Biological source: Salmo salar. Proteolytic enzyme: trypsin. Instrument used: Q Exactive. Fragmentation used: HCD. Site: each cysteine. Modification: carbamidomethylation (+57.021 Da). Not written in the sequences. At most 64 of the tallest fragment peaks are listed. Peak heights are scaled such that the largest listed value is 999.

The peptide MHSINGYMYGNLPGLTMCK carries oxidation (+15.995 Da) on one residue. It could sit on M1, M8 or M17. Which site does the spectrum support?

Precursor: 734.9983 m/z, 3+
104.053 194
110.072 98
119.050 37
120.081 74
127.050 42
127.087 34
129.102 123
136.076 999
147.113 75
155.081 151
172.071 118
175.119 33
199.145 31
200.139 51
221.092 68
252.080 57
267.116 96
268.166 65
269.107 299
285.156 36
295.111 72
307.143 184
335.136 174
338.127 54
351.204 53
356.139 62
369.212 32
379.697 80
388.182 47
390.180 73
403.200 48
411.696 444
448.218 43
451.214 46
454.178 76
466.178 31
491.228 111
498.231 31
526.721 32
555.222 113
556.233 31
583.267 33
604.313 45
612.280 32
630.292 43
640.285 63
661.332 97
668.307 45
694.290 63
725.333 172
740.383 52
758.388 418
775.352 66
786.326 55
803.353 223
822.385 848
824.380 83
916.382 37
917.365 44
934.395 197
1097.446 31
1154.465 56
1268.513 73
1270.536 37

y7(2+) at 411.696, y7 at 822.385 and b8 at 934.395 can be explained by M17 but not by M8. b2 at 269.107, y7(2+) at 411.696 and y7 at 822.385 can be matched with the modification on M17, but not with it on M1. With the modification at M17, the peptide reads MHSINGYMYGNLPGLTM(ox)CK.

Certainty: confident, 99%
What each peak is: 147.11 [y1] | 307.14 [y2] | 454.18 [y3] | 555.22 [y4] | 668.31 [y5] | 725.33 [y6] | 822.39 [y7] | 411.70 [y7(2+)] | 269.11 [b2] | 356.14 [b3] | 583.27 [b5] | 640.29 [b6] | 803.35 [b7] | 934.40 [b8] | 1097.45 [b9] | 1154.47 [b10] | 1268.51 [b11] | 129.10 [y1-18] | 390.18 [y3-64] | 491.23 [y4-64] | 604.31 [y5-64] | 661.33 [y6-64] | 758.39 [y7-64] | 379.70 [y7-64(2+)] | 338.13 [b3-18] | 451.21 [b4-18] | 786.33 [b7-17] | 916.38 [b8-18] | 917.37 [b8-17] | 775.35 [a7] | 127.09 [internal-PG-28] | 155.08 [internal-PG] | 172.07 [internal-NG] | 221.09 [internal-GY] | 267.12 [internal-YM-28] | 268.17 [internal-LPG] | 285.16 [internal-ING] | 295.11 [internal-YM] | 335.14 [internal-NGY] | 369.21 [internal-PGLT] | 448.22 [internal-INGY] | 466.18 [internal-NGYM] | 104.05 [immonium M] | 110.07 [immonium H] | 136.08 [immonium Y]